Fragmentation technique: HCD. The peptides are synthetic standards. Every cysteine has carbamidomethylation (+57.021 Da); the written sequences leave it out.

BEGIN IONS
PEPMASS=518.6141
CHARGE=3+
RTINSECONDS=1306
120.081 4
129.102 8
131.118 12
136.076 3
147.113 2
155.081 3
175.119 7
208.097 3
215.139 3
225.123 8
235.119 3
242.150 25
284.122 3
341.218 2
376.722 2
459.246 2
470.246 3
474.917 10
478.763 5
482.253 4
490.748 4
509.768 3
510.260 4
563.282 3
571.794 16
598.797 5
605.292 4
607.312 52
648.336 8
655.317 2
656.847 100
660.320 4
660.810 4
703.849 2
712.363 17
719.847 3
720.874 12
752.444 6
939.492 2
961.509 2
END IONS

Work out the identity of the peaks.
y1 +R at 175.12; y3 +HF at 459.25; y7(2+) at 478.76; y9(2+) +GE at 571.79; y10(2+) +A at 607.31; y11(2+) +V at 656.85; y12(2+) +Q at 720.87; b2 +LQ at 242.15; b3 +V at 341.22; b9 at 939.49; y7-NH3(2+) at 470.25; y9-NH3(2+) at 563.28; y10-NH3(2+) at 598.80; y11-NH3(2+) at 648.34; y12-NH3(2+) at 712.36; b2-NH3 at 225.12; imm. F at 120.08

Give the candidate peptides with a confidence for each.
LQVAGEVNQRHFR
Probability correct: 99%